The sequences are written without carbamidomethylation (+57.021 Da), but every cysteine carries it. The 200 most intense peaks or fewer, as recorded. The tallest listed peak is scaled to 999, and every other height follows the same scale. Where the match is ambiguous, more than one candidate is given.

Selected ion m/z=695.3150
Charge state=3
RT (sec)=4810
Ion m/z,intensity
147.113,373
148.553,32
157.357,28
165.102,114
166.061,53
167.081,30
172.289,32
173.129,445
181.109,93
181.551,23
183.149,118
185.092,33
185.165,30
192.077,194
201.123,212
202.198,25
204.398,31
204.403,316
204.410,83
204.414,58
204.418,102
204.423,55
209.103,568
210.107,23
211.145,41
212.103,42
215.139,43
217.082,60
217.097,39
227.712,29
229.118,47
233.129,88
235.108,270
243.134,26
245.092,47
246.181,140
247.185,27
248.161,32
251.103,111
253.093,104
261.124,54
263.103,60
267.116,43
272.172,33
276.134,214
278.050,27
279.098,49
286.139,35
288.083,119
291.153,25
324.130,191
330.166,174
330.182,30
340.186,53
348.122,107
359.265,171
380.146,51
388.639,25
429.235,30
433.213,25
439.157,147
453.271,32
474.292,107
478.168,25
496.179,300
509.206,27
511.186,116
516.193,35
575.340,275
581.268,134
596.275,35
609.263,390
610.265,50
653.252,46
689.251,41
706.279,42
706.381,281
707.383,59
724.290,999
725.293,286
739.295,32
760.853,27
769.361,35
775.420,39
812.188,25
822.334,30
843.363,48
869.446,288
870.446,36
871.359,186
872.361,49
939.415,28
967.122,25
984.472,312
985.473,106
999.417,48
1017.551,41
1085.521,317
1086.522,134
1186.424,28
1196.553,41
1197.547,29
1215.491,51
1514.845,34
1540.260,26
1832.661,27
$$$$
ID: AHDDGIDFQTDYMTDLVK - 99%
Modifications: none | Formula: C90H134N22O33S | Theoretical neutral mass: 2082.9204 Da | Mass error: +1.3 ppm | Backbone bonds with an ion: 16 of 17 | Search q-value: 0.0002 | Measured neutral mass: 2082.923 Da | Residues whose order the peaks leave open: A1-H2
Annotated peaks: y1 (147.11), y2 (246.18), y3 (359.27), y4 (474.29), y5 (575.34), y6 (706.38), y7 (869.45), y8 (984.47), y9 (1085.52), b2 (209.10), b3 (324.13), b4 (439.16), b5 (496.18), b6 (609.26), b7 (724.29), b8 (871.36), b9 (999.42), b11 (1215.49), y10-NH3 (1196.55), b5-H2O (478.17), b7-H2O (706.28), a2 (181.11), a6 (581.27), a8 (843.36), internal ID-CO (201.12), internal TD (217.08), internal ID (229.12), internal DF-CO (235.11), internal DY-CO (251.10), internal HD (253.09), internal DF (263.10), internal FQ (276.13), internal DY (279.10), internal DGI (286.14), internal DDG (288.08), internal TDL (330.17), internal MTD (348.12), internal TDY (380.15), internal TDLV (429.24), internal TDYM (511.19), b2 iso1 (210.11), y2 iso1 (247.19), b6 iso1 (610.27), y6 iso1 (707.38), b7 iso1 (725.29), y7 iso1 (870.45), b8 iso1 (872.36), y8 iso1 (985.47), y9 iso1 (1086.52), y10-NH3 iso1 (1197.55)

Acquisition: Peptides were generated by digestion with trypsin. Tandem mass spectra were obtained on Q Exactive.